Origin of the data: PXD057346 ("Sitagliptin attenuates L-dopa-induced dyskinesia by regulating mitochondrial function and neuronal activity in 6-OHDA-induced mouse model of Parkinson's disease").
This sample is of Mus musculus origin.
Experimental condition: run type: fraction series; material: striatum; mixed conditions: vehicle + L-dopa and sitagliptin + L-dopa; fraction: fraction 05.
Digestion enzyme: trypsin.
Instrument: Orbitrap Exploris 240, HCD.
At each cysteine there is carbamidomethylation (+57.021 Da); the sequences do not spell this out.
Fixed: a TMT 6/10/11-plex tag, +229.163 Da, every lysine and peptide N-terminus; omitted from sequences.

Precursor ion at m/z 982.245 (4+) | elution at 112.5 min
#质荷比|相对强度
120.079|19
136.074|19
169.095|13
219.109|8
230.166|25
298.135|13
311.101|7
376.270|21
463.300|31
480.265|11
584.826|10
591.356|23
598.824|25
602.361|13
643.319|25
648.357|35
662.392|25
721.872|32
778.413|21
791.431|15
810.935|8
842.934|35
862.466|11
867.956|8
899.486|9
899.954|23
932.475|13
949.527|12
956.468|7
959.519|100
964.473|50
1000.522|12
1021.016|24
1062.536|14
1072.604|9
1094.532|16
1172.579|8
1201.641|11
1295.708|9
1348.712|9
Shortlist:
#1 SAIRDNNPVVM(ox)LENELM(ox)YGVAFELPAEAQSK, probability 0.99
Molecular formula: C166[13C]8H279N41[15N]2O55S2 | Bond coverage: 20 of 30 | Observed mass: 3924.951 Da
Fragment ions: immonium F = 120.08, immonium Y = 136.07, int(PA) = 169.10, int(AF) = 219.11, cleaved tag = 230.17, int(PAE) = 298.14, int(M(ox)Y) = 311.10, y1 = 376.27, y2 = 463.30, y7^2+ = 480.27, y3 = 591.36, b9^2+ = 598.82, b10^2+ = 648.36, y4 = 662.39, b11^2+ = 721.87, b12^2+ = 778.41, y5 = 791.43, b13^2+ = 842.93, y6 = 862.47, b14^2+ = 899.95, y7 = 959.52, b15^2+ = 964.47, b7 = 1000.52, b16^2+ = 1021.02, y8 = 1072.60, b17^2+ = 1094.53, y9 = 1201.64, b10 = 1295.71, y10 = 1348.71